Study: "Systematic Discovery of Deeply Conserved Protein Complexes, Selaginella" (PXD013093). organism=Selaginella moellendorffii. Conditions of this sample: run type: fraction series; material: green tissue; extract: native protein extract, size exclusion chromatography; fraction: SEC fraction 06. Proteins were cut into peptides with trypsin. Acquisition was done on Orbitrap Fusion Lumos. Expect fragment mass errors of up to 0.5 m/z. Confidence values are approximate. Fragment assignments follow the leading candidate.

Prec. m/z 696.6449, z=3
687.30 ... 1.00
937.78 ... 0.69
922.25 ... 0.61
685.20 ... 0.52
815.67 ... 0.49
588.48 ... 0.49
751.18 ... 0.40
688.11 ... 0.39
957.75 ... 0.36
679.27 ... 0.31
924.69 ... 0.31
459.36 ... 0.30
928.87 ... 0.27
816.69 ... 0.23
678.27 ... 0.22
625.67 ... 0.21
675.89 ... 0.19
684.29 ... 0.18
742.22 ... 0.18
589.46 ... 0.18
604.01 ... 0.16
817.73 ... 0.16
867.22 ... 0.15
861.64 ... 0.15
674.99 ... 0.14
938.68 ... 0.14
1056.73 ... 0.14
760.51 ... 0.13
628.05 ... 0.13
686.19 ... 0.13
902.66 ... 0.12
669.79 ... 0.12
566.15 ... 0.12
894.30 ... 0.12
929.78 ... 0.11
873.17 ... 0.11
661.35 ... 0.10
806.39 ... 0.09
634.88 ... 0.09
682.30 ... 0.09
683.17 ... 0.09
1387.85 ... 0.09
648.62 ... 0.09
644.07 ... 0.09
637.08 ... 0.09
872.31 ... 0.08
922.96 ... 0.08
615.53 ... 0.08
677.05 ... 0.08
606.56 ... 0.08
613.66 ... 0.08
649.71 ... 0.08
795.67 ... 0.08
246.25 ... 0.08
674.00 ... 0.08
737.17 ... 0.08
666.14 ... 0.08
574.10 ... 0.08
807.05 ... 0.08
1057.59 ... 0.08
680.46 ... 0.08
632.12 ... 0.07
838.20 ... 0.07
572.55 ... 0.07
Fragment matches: y2+ +AR (246.25) | y4+ +NV (459.36) | y5+ +E (588.48) | y15++ (894.30) | y16++ +S (937.78) | y16+++ (625.67) | b9+ (1056.73) | b11++ +SE (637.08) | b13++ +N[Deamidated]L (751.18) | b14++ +E (815.67) | b15++ +N (872.31) | b16++ +V (922.25) | b17++ +A (957.75) | b11-H2O++ (628.05) | b13-H2O++ (742.22) | y5+ iso1 (589.46) | b9+ iso1 (1057.59)
First choice: DVSIMHEDESEN[Deamidated]LENVAR
Est. probability: 80%